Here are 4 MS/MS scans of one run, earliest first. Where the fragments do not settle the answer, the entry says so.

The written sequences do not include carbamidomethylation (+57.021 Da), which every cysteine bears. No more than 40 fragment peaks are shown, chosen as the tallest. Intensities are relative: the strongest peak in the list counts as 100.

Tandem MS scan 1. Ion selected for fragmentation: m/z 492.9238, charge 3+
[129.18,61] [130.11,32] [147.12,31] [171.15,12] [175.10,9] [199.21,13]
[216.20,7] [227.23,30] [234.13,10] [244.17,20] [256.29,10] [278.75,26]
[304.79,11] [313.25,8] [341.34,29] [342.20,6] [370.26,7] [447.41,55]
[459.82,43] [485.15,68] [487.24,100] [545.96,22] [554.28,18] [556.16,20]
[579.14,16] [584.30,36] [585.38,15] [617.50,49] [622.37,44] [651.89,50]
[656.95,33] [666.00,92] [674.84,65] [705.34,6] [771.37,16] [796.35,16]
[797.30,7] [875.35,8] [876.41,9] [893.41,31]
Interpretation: QGRDGKPGPPGEPGK (uncertain, 60%); something else (uncertain, 40%)
Annotation: 487.24 y5, 674.84 y14(2+), 584.30 y6, 876.41 b9-NH3

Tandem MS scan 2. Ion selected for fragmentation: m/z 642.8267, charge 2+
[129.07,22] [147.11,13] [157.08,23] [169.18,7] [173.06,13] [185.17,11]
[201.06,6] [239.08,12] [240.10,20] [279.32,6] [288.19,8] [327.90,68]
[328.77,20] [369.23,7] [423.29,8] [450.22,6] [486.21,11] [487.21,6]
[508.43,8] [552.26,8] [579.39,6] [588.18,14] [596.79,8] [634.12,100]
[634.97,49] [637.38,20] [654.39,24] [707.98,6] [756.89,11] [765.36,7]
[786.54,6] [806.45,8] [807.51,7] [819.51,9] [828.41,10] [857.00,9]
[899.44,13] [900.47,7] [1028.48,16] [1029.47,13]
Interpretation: QKEAYLEFEK (probable, 90%)
Mods: none | Calculated mass: 1283.6398 Da | Explained intensity: 13% | Protein's organism: Mus musculus
Annotation: 1028.48 y8, 1029.47 y8 13C, 147.11 y1, 899.44 y7, 828.41 y6, 552.26 y4, 450.22 y7(2+)

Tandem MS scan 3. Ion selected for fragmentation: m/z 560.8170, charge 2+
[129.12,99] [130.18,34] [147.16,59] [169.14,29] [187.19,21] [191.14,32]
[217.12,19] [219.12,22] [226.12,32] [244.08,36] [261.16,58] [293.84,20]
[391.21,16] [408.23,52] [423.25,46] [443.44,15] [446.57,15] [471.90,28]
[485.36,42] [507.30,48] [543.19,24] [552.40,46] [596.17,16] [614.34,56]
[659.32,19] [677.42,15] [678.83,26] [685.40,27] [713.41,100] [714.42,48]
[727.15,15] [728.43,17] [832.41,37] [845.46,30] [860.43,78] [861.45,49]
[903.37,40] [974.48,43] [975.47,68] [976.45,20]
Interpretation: FRNPVVFNK (secure, 99%)
Mods: none | Calculated mass: 1119.6189 Da | Explained intensity: 35% | Protein's organism: Mus musculus
Annotation: 713.41 b6, 129.12 imm. R, 261.16 y2, 614.34 b5, 408.23 y3, 507.30 y4, 714.42 b6 13C, 974.48 b8, 391.21 y3-NH3

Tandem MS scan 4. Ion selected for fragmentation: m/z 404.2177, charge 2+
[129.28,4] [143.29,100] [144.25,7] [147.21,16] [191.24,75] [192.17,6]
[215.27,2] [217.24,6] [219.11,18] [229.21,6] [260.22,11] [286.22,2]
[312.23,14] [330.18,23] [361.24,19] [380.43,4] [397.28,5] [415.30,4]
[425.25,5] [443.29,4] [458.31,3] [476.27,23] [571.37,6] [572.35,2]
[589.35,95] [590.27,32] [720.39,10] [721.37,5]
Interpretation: SMLDTIK (secure, 99%)
Mods: none | Calculated mass: 806.4208 Da | Explained intensity: 30% | Protein's organism: Mus musculus
Annotation: 589.35 y5, 476.27 y4, 361.24 y3, 720.39 y6, 572.35 y5-NH3

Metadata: The sample was taken from Mus musculus. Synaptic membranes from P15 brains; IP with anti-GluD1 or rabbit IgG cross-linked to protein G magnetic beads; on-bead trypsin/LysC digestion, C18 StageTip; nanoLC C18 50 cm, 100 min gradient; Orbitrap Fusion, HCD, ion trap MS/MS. The proteins were cleaved with trypsin. MS2 spectra: HCD, acquired on Orbitrap Fusion Lumos.